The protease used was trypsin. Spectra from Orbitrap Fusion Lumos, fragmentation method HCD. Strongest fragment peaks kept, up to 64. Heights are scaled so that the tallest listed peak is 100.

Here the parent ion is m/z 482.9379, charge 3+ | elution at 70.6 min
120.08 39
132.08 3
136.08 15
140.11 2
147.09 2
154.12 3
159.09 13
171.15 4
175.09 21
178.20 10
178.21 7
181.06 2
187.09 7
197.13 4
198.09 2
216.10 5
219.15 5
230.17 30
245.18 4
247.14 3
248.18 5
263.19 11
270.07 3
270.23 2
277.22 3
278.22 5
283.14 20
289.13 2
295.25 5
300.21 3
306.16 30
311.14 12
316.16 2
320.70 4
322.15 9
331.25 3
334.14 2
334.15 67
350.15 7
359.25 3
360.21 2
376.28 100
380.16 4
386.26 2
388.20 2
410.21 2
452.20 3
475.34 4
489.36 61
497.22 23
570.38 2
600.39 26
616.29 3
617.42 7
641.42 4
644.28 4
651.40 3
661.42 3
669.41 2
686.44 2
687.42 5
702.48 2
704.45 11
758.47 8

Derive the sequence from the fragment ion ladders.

Precursor (3+) at m/z 482.9379: neutral mass 1445.792 Da.

The y-ion series, read from the C-terminus, with a start of 19.018 (water plus a proton):
y1 376.28: +357.26 = K(+229.16)
y2 489.36: +113.08 = L/I
y3 617.42: +128.06 = Q
y4 704.45: +87.03 = S
Beyond the last y ion, up to the whole peptide (MH+): 742.35 = a gap (residues unknown)

b fragments, read from the N-terminus, starting with one proton (1.007):
b2 334.15: +333.14 = a gap that could be F + W
b3 497.22: +163.07 = Y
b4 644.28: +147.06 = F

Joining the ladders at b 644.28 and y 704.45: 99.08 = V

That gives <333.14>YFVSQLK[TMT6plex]; these steps do not settle the rest. L is written for L/I.

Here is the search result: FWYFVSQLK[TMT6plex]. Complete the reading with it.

- FW: calculated 333.148, observed 333.14
Peptide mass: 1445.791 Da (calculated).

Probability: 99%
Fragment assignments: 120.08 is imm F; 136.08 is imm Y; 159.09 is imm W; 198.09 is int SQ-18; 216.10 is int SQ; 219.15 is int FV-28; 230.17 is tag ion; 245.18 is y2^2; 247.14 is int FV; 283.14 is int YF-28; 306.16 is a2; 311.14 is int YF; 322.15 is int WY-28; 334.15 is b2; 350.15 is int WY; 359.25 is y1-17; 376.28 is y1; 410.21 is int YFV; 489.36 is y2; 497.22 is b3; 600.39 is y3-17; 616.29 is a4; 617.42 is y3; 644.28 is b4; 686.44 is y4-18; 687.42 is y4-17; 704.45 is y4